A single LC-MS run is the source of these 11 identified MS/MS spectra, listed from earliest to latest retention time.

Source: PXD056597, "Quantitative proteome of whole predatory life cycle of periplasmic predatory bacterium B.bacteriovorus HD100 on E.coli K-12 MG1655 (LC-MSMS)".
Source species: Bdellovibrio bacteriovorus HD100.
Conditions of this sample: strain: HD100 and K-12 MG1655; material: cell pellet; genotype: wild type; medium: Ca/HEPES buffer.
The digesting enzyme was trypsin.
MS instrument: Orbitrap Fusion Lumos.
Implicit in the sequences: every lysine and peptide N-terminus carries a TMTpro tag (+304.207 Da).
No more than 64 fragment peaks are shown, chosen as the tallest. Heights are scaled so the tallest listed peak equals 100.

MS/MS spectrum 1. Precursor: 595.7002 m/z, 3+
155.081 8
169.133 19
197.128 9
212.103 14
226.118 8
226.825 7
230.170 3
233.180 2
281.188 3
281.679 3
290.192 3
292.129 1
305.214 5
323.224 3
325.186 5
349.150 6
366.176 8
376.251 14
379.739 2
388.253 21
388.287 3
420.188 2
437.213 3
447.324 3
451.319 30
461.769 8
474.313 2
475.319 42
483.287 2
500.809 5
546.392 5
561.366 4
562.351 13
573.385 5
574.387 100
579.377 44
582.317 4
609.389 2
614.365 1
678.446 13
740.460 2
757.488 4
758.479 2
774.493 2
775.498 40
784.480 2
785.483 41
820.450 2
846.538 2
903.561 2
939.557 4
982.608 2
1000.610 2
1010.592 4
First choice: AVVPNPGAPVQK
Assignment confidence: 99%
Marked peaks: 155.081 internal-PG, 169.133 internal-VP-CO, 197.128 internal-VP, 212.103 internal-PN, 226.118 internal-PGA, 281.679 y2-NH3(2+), 290.192 y2(2+), 305.214 intact tag, 325.186 internal-PVQ, 366.176 internal-PNPG, 376.251 b1, 379.739 y4-NH3(2+), 388.253 y4(2+), 437.213 internal-PNPGA, 447.324 a2, 451.319 y1, 475.319 b2, 500.809 y7(2+), 546.392 a3, 561.366 y2-H2O, 562.351 y2-NH3, 574.387 b3, 579.377 y2, 678.446 y3, 757.488 y4-H2O, 758.479 y4-NH3, 775.498 y4, 785.483 b5, 846.538 y5, 903.561 y6, 939.557 b7, 1000.610 y7, 1010.592 b8

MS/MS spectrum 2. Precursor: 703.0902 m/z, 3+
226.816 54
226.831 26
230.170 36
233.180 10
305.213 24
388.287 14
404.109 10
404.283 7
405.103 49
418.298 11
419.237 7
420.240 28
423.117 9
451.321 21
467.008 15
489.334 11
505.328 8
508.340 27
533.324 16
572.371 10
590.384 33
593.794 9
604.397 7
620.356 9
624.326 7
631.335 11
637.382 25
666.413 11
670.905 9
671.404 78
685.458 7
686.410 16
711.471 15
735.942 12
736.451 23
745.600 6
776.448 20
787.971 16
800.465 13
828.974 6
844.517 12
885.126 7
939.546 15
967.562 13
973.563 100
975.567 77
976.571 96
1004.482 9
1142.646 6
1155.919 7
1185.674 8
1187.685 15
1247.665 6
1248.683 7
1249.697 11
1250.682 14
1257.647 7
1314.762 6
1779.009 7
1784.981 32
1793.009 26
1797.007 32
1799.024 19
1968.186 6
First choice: DISGVYKVEGK
Assignment confidence: 99%
Marked peaks: 305.213 intact tag, 420.240 b1, 451.321 y1, 505.328 a2, 508.340 y2, 533.324 b2, 620.356 b3, 637.382 y3, 666.413 y6(2+), 686.410 b7(2+), 735.942 b8(2+), 736.451 y4, 776.448 b5, 787.971 y9(2+), 800.465 b9(2+), 828.974 b10(2+), 844.517 y10(2+)

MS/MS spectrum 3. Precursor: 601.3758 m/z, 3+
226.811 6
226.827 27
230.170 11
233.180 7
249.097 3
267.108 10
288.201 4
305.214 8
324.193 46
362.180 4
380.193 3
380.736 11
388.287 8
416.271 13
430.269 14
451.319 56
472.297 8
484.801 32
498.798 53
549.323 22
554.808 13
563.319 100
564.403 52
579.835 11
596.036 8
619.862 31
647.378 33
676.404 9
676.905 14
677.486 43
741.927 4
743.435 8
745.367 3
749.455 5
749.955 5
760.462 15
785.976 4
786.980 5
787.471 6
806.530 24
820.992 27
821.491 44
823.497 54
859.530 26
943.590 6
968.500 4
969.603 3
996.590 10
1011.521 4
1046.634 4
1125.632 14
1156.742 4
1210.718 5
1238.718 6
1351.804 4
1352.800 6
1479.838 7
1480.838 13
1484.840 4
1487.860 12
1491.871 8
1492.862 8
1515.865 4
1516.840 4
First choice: RADLVHEILK
Assignment confidence: 99%
Marked peaks: 249.097 internal-HE-H2O, 267.108 internal-HE, 305.214 intact tag, 324.193 b3(2+), 362.180 internal-HEI-H2O, 380.193 internal-HEI, 380.736 b4(2+), 430.269 b5(2+), 451.319 y1, 472.297 y5(2+), 498.798 b6(2+), 554.808 b7-NH3(2+), 563.319 b7(2+), 564.403 y2, 619.862 b8(2+), 647.378 b3, 676.404 b9(2+), 676.905 b9(2+) 13C, 677.486 y3, 743.435 b4-NH3, 760.462 b4, 806.530 y4, 859.530 b5, 943.590 y5, 996.590 b6, 1125.632 b7, 1210.718 a8, 1238.718 b8, 1351.804 b9, 1352.800 b9 13C

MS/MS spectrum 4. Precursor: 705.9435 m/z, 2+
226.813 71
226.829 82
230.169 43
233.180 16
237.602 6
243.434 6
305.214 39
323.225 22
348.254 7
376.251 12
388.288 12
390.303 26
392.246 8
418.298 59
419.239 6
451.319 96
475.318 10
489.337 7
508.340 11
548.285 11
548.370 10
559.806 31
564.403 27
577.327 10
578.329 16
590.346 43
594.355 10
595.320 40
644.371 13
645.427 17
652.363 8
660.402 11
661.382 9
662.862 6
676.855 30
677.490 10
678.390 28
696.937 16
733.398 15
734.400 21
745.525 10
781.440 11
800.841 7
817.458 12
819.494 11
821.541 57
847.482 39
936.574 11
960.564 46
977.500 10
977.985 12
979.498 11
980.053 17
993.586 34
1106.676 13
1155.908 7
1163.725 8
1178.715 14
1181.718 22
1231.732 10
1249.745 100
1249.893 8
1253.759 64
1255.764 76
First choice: LGDGSLIK
Assignment confidence: 99%
Marked peaks: 305.214 intact tag, 390.303 a1, 418.298 b1, 451.319 y1, 475.318 b2, 564.403 y2, 590.346 b3, 677.490 y3, 696.937 parent-H2O(2+), 734.400 b5, 821.541 y5, 847.482 b6, 936.574 y6, 960.564 b7, 993.586 y7

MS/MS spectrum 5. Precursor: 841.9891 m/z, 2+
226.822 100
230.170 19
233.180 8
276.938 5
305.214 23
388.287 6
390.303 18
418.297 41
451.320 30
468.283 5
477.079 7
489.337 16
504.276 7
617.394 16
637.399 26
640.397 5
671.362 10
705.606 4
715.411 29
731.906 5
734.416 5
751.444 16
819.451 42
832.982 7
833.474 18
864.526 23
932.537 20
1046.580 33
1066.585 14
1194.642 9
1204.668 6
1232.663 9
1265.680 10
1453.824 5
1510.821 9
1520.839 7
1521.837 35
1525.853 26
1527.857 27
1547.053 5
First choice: LAQSDLNWK
Assignment confidence: 99%
Marked peaks: 305.214 intact tag, 390.303 a1, 418.297 b1, 451.320 y1, 489.337 b2, 617.394 b3, 637.399 y2, 734.416 y3-NH3, 751.444 y3, 819.451 b5, 832.982 parent-H2O(2+), 833.474 parent-NH3(2+), 864.526 y4, 932.537 b6, 1046.580 b7, 1066.585 y6, 1194.642 y7, 1204.668 a8, 1232.663 b8, 1265.680 y8

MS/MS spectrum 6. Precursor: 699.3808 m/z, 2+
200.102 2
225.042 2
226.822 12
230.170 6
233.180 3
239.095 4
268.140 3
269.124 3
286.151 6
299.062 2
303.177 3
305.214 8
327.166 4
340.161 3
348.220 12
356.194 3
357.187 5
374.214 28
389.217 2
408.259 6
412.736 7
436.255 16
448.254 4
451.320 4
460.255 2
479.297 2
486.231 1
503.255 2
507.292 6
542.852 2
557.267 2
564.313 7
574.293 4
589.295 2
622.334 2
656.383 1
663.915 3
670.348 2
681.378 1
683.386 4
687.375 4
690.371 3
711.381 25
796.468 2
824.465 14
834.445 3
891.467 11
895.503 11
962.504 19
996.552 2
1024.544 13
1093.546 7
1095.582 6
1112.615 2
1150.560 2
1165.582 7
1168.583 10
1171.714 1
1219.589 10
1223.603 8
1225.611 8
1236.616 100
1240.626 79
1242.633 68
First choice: MAGFLAEAQR
Assignment confidence: 99%
Marked peaks: 286.151 y2-NH3, 303.177 y2, 305.214 intact tag, 357.187 y3-NH3, 374.214 y3, 389.217 internal-AGFL, 408.259 a1, 436.255 b1, 479.297 a2, 486.231 y4-NH3, 503.255 y4, 507.292 b2, 557.267 y5-NH3, 564.313 b3, 574.293 y5, 670.348 y6-NH3, 683.386 a4, 687.375 y6, 690.371 parent-H2O(2+), 711.381 b4, 796.468 a5, 824.465 b5, 834.445 y7, 891.467 y8, 895.503 b6, 962.504 y9, 996.552 a7, 1024.544 b7, 1095.582 b8

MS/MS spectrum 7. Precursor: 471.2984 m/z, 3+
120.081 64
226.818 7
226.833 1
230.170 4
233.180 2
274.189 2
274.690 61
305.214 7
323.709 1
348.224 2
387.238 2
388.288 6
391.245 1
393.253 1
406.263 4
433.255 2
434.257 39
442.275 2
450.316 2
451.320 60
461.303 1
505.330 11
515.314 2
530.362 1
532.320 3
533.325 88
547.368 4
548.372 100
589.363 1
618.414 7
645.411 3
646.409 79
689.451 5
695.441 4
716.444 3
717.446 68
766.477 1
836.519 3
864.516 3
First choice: EVIAFPK
Assignment confidence: 99%
Marked peaks: 120.081 Imm-F, 274.690 y2(2+), 305.214 intact tag, 348.224 y3(2+), 406.263 a1, 434.257 b1, 451.320 y1, 505.330 a2, 515.314 b2-H2O, 530.362 y2-H2O, 533.325 b2, 548.372 y2, 618.414 a3, 646.409 b3, 689.451 a4, 695.441 y3, 717.446 b4, 766.477 y4, 836.519 a5, 864.516 b5

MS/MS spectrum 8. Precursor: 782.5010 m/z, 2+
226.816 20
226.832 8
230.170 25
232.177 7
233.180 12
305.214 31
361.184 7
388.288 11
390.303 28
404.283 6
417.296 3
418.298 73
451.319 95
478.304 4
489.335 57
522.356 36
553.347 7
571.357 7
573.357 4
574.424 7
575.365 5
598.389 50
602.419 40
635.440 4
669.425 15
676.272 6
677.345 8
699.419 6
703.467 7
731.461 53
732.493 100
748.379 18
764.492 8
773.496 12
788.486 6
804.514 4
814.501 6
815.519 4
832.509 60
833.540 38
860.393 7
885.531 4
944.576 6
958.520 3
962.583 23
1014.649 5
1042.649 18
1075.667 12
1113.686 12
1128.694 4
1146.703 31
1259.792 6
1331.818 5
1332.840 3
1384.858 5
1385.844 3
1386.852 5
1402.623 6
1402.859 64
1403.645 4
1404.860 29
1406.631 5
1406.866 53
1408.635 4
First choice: IAIETPIAK
Assignment confidence: 99%
Marked peaks: 305.214 intact tag, 390.303 a1, 418.298 b1, 451.319 y1, 489.335 b2, 522.356 y2, 574.424 a3, 602.419 b3, 635.440 y3, 703.467 a4, 731.461 b4, 732.493 y4, 773.496 parent-H2O(2+), 804.514 a5, 814.501 b5-H2O, 832.509 b5, 833.540 y5, 944.576 y6-H2O, 962.583 y6, 1014.649 a7, 1042.649 b7, 1075.667 y7, 1113.686 b8, 1128.694 y8-H2O, 1146.703 y8

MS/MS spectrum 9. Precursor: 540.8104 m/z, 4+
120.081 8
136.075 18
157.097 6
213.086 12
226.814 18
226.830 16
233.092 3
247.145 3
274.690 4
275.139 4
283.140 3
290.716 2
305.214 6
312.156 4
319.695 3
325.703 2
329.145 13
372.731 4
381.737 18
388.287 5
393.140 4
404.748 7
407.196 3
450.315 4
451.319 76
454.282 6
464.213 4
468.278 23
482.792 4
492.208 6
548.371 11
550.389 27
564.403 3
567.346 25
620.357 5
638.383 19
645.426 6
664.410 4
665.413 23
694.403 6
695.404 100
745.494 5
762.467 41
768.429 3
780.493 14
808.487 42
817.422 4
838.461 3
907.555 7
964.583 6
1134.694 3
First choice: YVAGIVGVGDYPDVK
Assignment confidence: 99%
Marked peaks: 136.075 Imm-Y, 157.097 internal-VG, 213.086 internal-PD, 305.214 intact tag, 312.156 internal-PDV, 329.145 internal-GVGD, 372.731 y4-H2O(2+), 381.737 y4(2+), 451.319 y1, 468.278 b1, 550.389 y2, 567.346 b2, 638.383 b3, 665.413 y3, 695.404 b4, 762.467 y4, 780.493 a5, 808.487 b5, 838.461 y14-NH3(2+), 907.555 b6, 964.583 b7

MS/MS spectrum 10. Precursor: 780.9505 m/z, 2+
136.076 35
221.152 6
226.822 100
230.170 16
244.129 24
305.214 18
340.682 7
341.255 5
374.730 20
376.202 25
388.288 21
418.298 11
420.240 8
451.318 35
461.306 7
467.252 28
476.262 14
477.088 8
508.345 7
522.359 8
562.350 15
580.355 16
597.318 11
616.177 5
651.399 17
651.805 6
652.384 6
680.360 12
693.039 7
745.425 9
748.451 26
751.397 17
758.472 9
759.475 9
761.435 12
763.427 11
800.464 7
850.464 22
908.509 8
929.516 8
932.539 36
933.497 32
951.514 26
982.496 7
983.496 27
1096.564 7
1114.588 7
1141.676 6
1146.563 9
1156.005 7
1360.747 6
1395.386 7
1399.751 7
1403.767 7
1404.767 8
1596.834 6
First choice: DLVEFMAK
Assignment confidence: 90%
Marked peaks: 305.214 intact tag, 420.240 b1, 451.318 y1, 522.359 y2, 761.435 b4, 800.464 y4, 908.509 b5, 929.516 y5, 1141.676 y7

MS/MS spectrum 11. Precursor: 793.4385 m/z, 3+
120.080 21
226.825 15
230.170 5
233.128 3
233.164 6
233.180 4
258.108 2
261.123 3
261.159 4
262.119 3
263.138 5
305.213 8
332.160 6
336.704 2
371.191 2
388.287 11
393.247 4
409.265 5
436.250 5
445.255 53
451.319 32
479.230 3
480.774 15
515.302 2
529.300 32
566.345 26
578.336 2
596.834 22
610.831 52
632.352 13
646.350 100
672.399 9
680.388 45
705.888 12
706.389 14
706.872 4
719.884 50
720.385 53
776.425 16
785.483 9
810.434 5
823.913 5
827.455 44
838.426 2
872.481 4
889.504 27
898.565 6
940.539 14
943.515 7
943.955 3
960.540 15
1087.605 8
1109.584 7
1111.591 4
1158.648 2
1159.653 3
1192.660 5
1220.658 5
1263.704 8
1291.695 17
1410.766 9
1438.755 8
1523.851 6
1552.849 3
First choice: RIAEDAPYAFLFNDK
Assignment confidence: 99%
Marked peaks: 120.080 Imm-F, 233.128 internal-PY-CO, 233.164 internal-FL-CO, 261.123 internal-PY, 261.159 internal-FL, 262.119 internal-FN, 305.213 intact tag, 332.160 internal-APY, 436.250 b5-H2O(2+), 445.255 b5(2+), 451.319 y1, 479.230 internal-PYAF, 480.774 b6(2+), 529.300 b7(2+), 566.345 y2, 610.831 b8(2+), 646.350 b9(2+), 680.388 y3, 719.884 b10(2+), 720.385 b10(2+) 13C, 776.425 b11(2+), 810.434 y4-NH3, 827.455 y4, 872.481 b5-NH3, 889.504 b5, 940.539 y5, 943.515 b6-NH3, 960.540 b6, 1087.605 y6, 1158.648 y7, 1159.653 y7 13C, 1192.660 a8, 1220.658 b8, 1263.704 a9, 1291.695 b9, 1410.766 a10, 1438.755 b10